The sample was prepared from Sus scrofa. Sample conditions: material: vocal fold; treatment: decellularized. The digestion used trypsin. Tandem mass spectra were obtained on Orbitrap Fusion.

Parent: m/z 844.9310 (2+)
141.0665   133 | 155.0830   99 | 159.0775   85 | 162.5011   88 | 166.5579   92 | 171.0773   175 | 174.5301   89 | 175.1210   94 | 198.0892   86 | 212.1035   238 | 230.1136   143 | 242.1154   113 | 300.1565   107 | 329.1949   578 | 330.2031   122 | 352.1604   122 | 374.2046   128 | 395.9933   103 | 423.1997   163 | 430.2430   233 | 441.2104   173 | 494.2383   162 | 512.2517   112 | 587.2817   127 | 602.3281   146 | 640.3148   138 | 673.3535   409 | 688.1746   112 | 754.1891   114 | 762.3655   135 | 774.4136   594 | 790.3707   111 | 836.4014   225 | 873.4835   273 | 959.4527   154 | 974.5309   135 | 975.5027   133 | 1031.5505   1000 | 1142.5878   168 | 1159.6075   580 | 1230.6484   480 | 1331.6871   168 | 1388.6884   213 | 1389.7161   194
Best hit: ASAAGTAQGTVTATATPGR
Conf.: 99%
Alternative assignments: none in contention
Formula: C68H117N23O27; Calculated monoisotopic mass: 1687.8489 Da; Share of listed intensity explained: 62%; Backbone bonds with an ion: 13 of 18; Measured neutral mass: 1687.847 Da; Order not shown by the fragments: A1-S2, A4-G5, T12-A13, T14-A15, P17-G18
Annotation: 141.0665 = b2-H2O, 155.0830 = internal-PG, 159.0775 = b2, 175.1210 = y1, 212.1035 = b3-H2O, 230.1136 = b3, 329.1949 = y3, 430.2430 = y4, 441.2104 = b6-H2O, 512.2517 = b7-H2O, 602.3281 = y6, 640.3148 = b8-H2O, 774.4136 = y8, 873.4835 = y9, 974.5309 = y10, 1031.5505 = y11, 1142.5878 = y12-NH3, 1159.6075 = y12, 1230.6484 = y13, 1331.6871 = y14